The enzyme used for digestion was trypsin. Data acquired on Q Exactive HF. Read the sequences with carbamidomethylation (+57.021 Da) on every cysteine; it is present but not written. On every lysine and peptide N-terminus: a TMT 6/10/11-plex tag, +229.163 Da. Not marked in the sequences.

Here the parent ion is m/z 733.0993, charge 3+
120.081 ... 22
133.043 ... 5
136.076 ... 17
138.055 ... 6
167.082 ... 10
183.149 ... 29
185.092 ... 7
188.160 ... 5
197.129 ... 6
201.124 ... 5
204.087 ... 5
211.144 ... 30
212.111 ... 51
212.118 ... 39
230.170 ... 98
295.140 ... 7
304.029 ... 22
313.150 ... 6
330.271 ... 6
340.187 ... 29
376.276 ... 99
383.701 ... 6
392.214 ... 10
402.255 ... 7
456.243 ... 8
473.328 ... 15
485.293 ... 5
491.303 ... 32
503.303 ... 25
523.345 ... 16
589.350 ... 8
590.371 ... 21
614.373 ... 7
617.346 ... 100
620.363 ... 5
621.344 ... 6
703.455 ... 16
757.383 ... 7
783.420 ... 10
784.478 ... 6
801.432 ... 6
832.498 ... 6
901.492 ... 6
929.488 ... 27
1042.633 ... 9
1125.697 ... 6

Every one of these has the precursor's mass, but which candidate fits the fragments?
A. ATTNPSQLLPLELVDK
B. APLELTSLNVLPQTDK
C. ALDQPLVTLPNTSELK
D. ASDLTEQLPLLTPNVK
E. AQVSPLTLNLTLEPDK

Choose A, ATTNPSQLLPLELVDK.

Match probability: 0.99
Peak assignments: 617.346 = b4; 376.276 = y1; 230.170 = cleaved tag; 491.303 = y2; 211.144 = LP internal; 183.149 = LP-CO internal; 340.187 = PLE internal; 929.488 = b7; 503.303 = b3; 590.371 = y3; 703.455 = y4; 167.082 = PS-H2O internal; 783.420 = b6-H2O; 1042.633 = y7; 589.350 = a4; 185.092 = PS internal; 402.255 = b2; 295.140 = TNP-H2O internal; 901.492 = a7; 313.150 = TNP internal; 801.432 = b6; 832.498 = y5; 485.293 = b3-H2O